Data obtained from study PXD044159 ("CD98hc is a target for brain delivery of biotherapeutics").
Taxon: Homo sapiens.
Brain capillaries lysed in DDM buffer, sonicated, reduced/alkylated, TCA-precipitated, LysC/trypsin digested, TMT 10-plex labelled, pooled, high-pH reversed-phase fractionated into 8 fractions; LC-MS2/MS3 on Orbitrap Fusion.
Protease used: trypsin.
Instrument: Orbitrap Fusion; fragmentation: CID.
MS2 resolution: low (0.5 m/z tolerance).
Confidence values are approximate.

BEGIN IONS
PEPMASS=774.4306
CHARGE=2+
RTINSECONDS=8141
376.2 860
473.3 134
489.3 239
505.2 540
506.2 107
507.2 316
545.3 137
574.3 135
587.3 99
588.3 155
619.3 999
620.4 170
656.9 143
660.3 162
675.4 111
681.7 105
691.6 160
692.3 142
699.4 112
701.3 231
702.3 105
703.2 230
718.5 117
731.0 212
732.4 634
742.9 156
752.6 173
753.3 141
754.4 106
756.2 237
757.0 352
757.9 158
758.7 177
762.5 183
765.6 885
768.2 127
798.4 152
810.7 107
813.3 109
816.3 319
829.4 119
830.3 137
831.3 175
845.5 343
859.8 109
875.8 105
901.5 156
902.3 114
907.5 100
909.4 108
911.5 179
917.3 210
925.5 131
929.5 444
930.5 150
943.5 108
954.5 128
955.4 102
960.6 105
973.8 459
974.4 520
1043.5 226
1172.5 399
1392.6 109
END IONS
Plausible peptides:
1. VEMTLEILNEK[TMT6plex] 0.99
Chemical formula: C65[13C]4H119N14[15N]O22S
Calculated mass: 1546.8479 Da
Intensity explained: 53%
Bond coverage: 7 of 10
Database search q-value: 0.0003
Neutral mass: 1546.847 Da
Residues whose order the peaks leave open: V1-E2, M3-L5
Interpreted peaks:
376.2: y1
505.2: y2
506.2: y2 M+1
574.3: b5
619.3: y3
620.4: y3 M+1
660.3: y9++
703.2: b6
732.4: y4
765.6: precursor-H2O++
798.4: b7-H2O
816.3: b7
845.5: y5
901.5: a8
911.5: b8-H2O
929.5: b8
930.5: b8 M+1
974.4: y6
1043.5: b9
1172.5: b10